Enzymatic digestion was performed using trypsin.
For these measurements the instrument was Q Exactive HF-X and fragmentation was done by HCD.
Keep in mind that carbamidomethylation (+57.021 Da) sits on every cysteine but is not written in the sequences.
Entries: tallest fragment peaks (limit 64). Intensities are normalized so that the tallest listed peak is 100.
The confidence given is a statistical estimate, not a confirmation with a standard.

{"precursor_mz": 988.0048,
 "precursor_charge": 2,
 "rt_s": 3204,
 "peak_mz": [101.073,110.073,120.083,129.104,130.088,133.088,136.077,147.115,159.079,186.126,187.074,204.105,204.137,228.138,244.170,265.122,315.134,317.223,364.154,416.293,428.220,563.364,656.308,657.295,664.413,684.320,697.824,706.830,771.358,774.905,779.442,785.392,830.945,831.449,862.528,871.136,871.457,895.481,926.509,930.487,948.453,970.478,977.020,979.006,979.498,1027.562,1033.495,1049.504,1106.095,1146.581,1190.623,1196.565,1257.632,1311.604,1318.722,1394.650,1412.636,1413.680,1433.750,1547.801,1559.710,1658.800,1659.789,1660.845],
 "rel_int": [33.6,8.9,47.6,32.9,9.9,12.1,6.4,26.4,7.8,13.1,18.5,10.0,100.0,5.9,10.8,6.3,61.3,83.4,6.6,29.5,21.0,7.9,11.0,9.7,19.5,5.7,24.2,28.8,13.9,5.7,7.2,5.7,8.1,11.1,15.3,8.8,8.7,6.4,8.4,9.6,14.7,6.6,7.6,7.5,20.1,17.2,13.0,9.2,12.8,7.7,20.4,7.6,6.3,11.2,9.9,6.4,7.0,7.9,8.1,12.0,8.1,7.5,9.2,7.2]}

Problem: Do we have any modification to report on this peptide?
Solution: No.

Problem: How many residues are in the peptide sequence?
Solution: The peptide has 17 residues.

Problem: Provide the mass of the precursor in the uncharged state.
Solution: The neutral mass is 1973.995 Da, from (m/z − 1.00728) × 2.

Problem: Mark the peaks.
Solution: y2 (204.137), y3 (317.223), b3 (315.134), Imm-F (120.083), Imm-Q (101.073), y1-H2O (129.104), y4 (416.293), b12++ (706.830), y1 (147.115), b12-H2O++ (697.824), b4 (428.220), y10 (1190.623), p-NH3++ (979.498), y6 (664.413), b2 (187.074), y9 (1027.562), b8 (948.453), b13-H2O++ (771.358), y2-H2O (186.126), y13 (1547.801), b11 (1311.604), y14++ isotope (831.449), b11++ (656.308), y1-NH3 (130.088), y11 (1318.722), b6 (657.295), y16++ (930.487), b9 (1049.504), y8 (926.509), y14++ (830.945), b13 (1559.710), y12 (1433.750), y5 (563.364), a2 (159.079), b10 (1196.565), b14 (1658.800), p-H2O++ (979.006), y7 (779.442), int TFD (364.154), Imm-Y (136.077), b12-H2O (1394.650), int YT (265.122), int LN (228.138), b7 (785.392)

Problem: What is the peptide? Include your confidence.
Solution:
1) DAQLNDKYTFDTFVIGK | 99%

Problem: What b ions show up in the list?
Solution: b2, b3, b4, b6, b7, b8, b9, b10, b11, b12, b13 and b14.

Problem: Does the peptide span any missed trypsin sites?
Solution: 1 left uncut: after K7.